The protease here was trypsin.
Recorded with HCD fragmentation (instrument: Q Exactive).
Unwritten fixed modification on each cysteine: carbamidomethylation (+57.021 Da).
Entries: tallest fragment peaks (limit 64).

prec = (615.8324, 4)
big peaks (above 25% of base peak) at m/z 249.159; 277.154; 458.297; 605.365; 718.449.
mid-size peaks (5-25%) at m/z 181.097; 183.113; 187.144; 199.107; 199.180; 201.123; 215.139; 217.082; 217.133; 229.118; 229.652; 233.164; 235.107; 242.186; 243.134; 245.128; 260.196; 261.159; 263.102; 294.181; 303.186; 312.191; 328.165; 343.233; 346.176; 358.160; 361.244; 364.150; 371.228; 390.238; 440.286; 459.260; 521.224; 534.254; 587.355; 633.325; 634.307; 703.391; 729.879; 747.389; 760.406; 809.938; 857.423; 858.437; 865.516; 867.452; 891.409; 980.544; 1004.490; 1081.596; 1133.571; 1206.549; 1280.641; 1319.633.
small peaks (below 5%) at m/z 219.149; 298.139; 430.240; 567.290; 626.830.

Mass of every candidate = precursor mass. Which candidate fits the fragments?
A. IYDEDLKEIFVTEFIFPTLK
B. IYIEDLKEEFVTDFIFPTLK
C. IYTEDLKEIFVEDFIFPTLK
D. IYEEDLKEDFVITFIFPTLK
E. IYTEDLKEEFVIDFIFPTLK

Option B. Matched ions (b and y): 10 for A, 17 for B, 11 for C, 9 for D and 10 for E.

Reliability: near certain, 99%
Ion assignments: internal PT-H2O = 181.097; internal VT-H2O = 183.113; internal TL-CO = 187.144; internal PT = 199.107; internal VT = 201.123; internal TL = 215.139; internal TD = 217.082; internal FP-CO = 217.133; internal DL = 229.118; y4++ = 229.652; internal FI-CO = 233.164; internal DF-CO = 235.107; y2-H2O+ = 242.186; internal IE = 243.134; internal FP = 245.128; a2+ = 249.159; y2+ = 260.196; internal FI = 261.159; internal DF = 263.102; b2+ = 277.154; y5-H2O++ = 294.181; y5++ = 303.186; internal PTL = 312.191; internal FPT-H2O = 328.165; y3-H2O+ = 343.233; internal FPT = 346.176; internal IED = 358.160; y3+ = 361.244; internal TDF = 364.150; internal LKE = 371.228; b3+ = 390.238; y4-H2O+ = 440.286; y4+ = 458.297; internal IFPT = 459.260; internal YIED = 521.224; internal KEEF = 534.254; b9++ = 567.290; y5-H2O+ = 587.355; y5+ = 605.365; b5+ = 634.307; y6+ = 718.449; b6+ = 747.389; y7+ = 865.516; y8+ = 980.544; y9+ = 1081.596; b9+ = 1133.571; b10+ = 1280.641